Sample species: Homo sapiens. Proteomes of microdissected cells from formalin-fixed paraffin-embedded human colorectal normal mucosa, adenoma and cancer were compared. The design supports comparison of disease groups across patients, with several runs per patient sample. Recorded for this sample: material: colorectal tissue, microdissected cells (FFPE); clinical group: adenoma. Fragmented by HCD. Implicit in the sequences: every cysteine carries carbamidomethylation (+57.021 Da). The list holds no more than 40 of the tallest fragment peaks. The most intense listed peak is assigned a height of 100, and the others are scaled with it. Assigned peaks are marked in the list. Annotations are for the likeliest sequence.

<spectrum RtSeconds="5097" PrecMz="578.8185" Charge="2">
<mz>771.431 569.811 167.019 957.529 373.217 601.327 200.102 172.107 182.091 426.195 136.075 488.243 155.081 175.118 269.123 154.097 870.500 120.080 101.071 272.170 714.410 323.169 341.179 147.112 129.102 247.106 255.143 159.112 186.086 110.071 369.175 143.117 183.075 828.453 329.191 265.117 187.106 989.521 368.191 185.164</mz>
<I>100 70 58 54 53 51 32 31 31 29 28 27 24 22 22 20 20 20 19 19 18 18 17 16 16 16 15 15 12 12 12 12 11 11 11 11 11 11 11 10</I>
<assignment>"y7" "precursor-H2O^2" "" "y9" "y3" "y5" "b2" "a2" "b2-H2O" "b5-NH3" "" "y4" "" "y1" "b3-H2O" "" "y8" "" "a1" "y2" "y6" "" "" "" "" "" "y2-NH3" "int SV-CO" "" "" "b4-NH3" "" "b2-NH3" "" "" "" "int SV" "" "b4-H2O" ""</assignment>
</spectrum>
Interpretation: QASVGLLDTPR 0.99
Precursor mass error: -2.0 ppm | Explained intensity: 67% | Order taken from the database: Q1-A2